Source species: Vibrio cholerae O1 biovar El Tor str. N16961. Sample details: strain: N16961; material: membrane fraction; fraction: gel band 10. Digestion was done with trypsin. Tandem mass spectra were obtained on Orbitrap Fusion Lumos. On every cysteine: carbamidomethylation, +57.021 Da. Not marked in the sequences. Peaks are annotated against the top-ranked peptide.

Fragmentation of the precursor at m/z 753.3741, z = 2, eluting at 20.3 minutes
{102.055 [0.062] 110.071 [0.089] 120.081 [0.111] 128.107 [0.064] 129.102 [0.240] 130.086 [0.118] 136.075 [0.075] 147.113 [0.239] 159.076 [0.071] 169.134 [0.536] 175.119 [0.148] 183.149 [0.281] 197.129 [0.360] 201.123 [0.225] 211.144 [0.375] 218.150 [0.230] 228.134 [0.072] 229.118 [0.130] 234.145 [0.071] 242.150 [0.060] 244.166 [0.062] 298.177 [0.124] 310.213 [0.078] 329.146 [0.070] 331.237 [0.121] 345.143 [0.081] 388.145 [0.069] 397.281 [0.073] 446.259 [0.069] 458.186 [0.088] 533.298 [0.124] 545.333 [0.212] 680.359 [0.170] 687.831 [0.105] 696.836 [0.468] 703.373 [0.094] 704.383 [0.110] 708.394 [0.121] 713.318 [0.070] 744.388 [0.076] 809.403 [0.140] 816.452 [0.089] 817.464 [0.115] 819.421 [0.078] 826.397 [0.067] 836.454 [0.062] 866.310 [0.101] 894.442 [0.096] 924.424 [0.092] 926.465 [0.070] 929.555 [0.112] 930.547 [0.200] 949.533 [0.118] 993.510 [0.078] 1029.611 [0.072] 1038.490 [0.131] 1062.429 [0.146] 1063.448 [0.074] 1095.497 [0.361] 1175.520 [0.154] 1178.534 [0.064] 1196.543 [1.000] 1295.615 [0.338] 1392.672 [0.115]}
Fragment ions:
102.055	immonium E
120.081	immonium F
129.102	y1-H2O
130.086	y1-NH3
147.113	y1
159.076	internal TG
169.134	internal PV-CO
183.149	a2
197.129	internal PV
201.123	y2-NH3
211.144	b2
218.150	y2
229.118	internal DI
298.177	internal PVT
310.213	b3
331.237	y3
388.145	internal TGND
446.259	y4
533.298	y5
680.359	y6
687.831	y13-H2O 2+
696.836	y13 2+
809.403	y7
826.397	b8
924.424	y8
1095.497	y10
1175.520	b11
1178.534	y11-H2O
1196.543	y11
1295.615	y12
1392.672	y13
Best match: IPVTGNDEFSDIAK
Probability correct: 99%
Modifications: none
Bonds covered: 12 of 13
Precursor neutral mass: 1504.734 Da